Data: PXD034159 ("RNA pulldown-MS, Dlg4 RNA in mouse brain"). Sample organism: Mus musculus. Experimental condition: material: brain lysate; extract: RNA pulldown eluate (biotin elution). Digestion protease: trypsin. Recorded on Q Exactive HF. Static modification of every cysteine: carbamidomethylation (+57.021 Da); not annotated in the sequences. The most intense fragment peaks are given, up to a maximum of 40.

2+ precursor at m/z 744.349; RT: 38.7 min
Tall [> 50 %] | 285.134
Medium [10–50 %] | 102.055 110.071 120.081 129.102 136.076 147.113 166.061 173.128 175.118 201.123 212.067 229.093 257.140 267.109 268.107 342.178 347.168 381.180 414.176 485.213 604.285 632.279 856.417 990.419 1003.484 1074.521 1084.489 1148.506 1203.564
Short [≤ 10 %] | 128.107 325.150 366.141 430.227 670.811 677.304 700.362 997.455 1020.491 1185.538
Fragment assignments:
- y1, 175.118
- y3, 347.168
- y8, 856.417
- y9, 1003.484
- y10, 1074.521
- y11, 1203.564
- y12++, 670.811
- b2, 285.134
- b3, 414.176
- b4, 485.213
- b5, 632.279
- y11-H2O, 1185.538
- a2, 257.140
- a5, 604.285
- int. HE, 267.109
- immonium E, 102.055
- immonium H, 110.071
- immonium F, 120.081
Assignment: FHEAFIPSPDGDR, probability 0.99
Mods: none | Matched intensity: 64% | Cleavages seen: 7 of 12 | Protein: DIS3-like exonuclease 2 (Dis3l2, Q8CI75) | Taxon: Mus musculus | Measured neutral mass: 1486.683 Da | Order not shown by the fragments: I6-D10, G11-D12